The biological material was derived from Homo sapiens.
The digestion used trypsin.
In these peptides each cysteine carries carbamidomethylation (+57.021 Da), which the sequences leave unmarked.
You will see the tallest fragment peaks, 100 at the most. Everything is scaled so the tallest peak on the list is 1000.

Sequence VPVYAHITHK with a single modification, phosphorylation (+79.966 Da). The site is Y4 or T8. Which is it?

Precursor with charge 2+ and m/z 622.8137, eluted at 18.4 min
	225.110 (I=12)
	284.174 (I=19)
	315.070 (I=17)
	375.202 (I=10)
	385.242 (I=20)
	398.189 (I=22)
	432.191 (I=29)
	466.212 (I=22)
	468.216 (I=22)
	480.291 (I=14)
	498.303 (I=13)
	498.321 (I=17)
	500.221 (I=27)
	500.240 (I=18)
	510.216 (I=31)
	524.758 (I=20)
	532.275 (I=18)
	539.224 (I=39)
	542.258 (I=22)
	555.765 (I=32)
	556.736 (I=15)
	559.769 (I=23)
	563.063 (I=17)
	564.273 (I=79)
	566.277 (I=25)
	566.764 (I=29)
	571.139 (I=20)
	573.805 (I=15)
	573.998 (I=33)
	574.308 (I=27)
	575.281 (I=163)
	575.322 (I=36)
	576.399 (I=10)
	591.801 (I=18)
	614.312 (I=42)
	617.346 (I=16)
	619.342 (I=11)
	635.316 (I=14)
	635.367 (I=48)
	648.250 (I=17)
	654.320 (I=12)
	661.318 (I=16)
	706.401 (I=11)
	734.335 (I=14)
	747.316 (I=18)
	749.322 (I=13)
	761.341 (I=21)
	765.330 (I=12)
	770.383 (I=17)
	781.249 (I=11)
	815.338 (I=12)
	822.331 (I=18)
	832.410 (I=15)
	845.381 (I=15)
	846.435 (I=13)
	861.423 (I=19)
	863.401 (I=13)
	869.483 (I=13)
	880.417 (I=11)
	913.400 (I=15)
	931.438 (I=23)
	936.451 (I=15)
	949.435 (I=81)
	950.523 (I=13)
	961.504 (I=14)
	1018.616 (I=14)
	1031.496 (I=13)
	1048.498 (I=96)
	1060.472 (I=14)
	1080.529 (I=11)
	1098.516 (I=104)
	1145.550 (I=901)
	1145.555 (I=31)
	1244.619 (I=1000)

Fits Y4, not T8: b4 at 539.224, y5 at 635.367 and b6 at 747.316. The modified site is Y4, giving VPVY(+79.97)AHITHK.

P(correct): 0.99
Ion assignments:
  1244.619 prec
  1145.550 y9
  1098.516 b9
  1048.498 y8
  949.435 y7
  564.273 y9-18(2+)
  635.367 y5
  614.312 prec-17(2+)
  539.224 b4
  466.212 y7-18(2+)
  761.341 int PVY(+79.97)AHI
  524.758 y8(2+)
  284.174 y2
  747.316 b6
  617.346 y5-18
  480.291 y4-18
  498.303 y4
  706.401 y6